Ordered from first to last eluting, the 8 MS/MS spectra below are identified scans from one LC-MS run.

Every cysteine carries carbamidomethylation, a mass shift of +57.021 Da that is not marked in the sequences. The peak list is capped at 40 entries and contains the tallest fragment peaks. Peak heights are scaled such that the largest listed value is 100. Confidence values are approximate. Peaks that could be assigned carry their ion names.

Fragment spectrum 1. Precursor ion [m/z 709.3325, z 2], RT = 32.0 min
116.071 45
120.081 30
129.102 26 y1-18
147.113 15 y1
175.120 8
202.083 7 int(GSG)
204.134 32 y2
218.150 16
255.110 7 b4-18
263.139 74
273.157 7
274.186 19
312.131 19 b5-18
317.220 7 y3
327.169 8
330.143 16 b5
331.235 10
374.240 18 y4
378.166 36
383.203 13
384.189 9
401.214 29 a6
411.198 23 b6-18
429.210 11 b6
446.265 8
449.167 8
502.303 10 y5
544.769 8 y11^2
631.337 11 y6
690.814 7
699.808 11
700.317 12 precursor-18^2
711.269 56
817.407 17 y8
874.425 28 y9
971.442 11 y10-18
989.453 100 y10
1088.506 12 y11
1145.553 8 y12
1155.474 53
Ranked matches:
1. AGSGGVN[Deamidated]GGEEQGLGK - near certain

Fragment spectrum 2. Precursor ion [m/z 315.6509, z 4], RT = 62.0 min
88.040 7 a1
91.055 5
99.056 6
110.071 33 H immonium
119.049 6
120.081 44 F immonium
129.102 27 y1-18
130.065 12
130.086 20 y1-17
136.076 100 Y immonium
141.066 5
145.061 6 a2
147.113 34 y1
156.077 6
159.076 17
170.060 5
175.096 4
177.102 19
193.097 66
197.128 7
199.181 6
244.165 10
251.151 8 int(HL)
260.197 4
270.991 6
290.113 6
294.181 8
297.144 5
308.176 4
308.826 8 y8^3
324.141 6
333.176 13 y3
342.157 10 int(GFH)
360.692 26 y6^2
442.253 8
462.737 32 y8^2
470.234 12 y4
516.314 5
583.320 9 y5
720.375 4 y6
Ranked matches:
1. N[Deamidated]GYGFHLHGEK - near certain

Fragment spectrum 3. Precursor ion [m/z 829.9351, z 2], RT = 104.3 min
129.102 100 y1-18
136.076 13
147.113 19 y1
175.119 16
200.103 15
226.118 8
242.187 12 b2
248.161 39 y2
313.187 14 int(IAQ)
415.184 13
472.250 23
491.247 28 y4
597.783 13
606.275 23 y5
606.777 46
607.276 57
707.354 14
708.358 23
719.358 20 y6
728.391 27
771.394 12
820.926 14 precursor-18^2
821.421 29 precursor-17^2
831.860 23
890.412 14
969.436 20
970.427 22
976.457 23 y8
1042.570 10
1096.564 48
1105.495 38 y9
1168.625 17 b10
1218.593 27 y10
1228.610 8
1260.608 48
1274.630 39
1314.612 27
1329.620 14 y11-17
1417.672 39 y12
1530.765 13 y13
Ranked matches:
1. KIAQLEEQLDNETK - near certain

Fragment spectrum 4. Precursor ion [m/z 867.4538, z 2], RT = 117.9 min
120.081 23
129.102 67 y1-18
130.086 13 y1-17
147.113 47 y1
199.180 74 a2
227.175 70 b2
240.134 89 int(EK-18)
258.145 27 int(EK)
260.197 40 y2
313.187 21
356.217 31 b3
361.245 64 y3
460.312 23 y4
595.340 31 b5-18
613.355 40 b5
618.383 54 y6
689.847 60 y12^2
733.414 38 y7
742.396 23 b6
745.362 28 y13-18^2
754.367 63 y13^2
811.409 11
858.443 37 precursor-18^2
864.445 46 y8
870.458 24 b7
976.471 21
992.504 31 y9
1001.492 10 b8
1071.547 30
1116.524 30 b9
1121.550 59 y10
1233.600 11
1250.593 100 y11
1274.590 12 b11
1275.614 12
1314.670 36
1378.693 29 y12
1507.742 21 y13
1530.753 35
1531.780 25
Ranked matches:
1. LLEKEEQMDGTVTLK - near certain

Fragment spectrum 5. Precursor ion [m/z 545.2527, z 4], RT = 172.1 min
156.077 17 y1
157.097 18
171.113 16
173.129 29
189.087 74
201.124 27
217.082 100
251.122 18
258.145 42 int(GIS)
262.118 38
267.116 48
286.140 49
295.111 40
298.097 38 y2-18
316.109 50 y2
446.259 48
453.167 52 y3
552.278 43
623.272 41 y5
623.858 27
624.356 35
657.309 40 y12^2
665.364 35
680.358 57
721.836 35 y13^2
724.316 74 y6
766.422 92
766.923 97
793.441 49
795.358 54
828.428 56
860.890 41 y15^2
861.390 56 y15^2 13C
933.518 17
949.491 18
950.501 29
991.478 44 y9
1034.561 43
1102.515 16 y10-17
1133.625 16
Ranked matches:
1. AGISEMFEGHQGPITGIHCH - near certain

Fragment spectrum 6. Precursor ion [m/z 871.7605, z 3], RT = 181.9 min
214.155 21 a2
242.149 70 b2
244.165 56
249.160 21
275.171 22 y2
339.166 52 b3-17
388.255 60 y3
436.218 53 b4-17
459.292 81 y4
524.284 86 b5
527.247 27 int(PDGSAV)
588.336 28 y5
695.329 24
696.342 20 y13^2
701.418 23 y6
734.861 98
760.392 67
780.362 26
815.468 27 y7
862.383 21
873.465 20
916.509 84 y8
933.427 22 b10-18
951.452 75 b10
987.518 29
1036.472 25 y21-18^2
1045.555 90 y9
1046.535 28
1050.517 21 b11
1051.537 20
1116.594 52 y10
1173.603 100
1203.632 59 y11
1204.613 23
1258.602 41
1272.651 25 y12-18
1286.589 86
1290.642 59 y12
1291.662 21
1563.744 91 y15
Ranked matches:
1. QLNPAPDGSAVN[Deamidated]GTSSAETNLEALQK - near certain

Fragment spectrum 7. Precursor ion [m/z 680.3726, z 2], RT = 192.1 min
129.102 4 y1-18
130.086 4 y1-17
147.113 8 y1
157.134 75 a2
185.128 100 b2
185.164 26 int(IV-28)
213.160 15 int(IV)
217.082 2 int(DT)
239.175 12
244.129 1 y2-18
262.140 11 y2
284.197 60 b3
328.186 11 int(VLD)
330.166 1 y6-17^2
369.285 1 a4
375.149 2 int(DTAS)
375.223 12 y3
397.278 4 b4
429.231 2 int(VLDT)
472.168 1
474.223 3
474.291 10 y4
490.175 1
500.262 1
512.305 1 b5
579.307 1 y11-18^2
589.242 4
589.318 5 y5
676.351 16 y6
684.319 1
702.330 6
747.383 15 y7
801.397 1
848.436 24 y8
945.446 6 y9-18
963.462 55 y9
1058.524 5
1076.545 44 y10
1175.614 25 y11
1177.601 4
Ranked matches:
1. AIVLDTASDVLDK - near certain

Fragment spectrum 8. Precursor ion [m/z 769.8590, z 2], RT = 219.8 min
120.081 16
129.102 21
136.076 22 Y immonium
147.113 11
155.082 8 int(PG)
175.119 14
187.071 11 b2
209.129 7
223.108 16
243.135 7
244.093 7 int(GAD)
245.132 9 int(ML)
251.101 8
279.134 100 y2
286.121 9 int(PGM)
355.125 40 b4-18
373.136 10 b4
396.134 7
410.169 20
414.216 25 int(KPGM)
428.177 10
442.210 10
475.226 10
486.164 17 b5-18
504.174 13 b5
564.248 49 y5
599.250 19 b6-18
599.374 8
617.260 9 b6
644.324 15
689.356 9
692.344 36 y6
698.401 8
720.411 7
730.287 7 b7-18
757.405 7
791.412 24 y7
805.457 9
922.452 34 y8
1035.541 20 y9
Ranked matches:
1. EGADMLMVKPGMPY - near certain

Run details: Taxonomy: Homo sapiens. Sample details: material: peripheral blood mononuclear cell nuclear extract; treatment: none (nuclear proteome); extract: nuclear extract, FASP digest; method: label-free, SAX fractionation; fraction: SAX pH 8. Precursor fragmentation: HCD.